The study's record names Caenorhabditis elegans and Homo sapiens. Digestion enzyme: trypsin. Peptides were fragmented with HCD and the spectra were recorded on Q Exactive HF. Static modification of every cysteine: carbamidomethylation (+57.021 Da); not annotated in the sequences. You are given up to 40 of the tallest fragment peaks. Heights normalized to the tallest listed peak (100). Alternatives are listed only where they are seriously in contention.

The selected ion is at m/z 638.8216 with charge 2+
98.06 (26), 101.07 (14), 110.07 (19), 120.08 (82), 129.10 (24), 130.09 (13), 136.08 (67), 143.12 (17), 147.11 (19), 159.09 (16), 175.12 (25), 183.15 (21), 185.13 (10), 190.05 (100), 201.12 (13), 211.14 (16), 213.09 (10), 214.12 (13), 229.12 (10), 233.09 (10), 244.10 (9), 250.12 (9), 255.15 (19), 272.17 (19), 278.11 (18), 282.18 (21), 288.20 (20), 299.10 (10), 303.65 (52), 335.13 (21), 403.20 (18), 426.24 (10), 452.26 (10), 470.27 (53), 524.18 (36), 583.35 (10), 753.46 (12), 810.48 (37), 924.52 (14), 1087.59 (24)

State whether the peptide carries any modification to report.
Yes, it has acetylation on the N-terminus and oxidation on M1.

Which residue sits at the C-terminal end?
R, that is, arginine.

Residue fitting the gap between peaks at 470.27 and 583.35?
The spacing of 113.08 matches leucine or isoleucine (L/I), whose residue mass is 113.08.

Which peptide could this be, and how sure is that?
#1 (ac)-M(ox)YNGIGLPTPR (99%)

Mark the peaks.
175.12 y1 +R, 272.17 y2 +P, 470.27 y4 +PT, 583.35 y5 +L, 753.46 y7 +IG, 810.48 y8 +G, 924.52 y9 +N, 1087.59 y10 +Y, 190.05 b1 +(ac)-M(ox), 524.18 b4 +YNG, 255.15 y2-NH3, 452.26 y4-H2O, 183.15 LP-CO internal, 211.14 LP internal, 250.12 YN-CO internal, 278.11 YN internal, 335.13 YNG internal, 136.08 immonium Y

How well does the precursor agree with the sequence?
The mass error is +0.4 ppm, as the calculated m/z is 638.8214.

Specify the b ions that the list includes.
b1 and b4.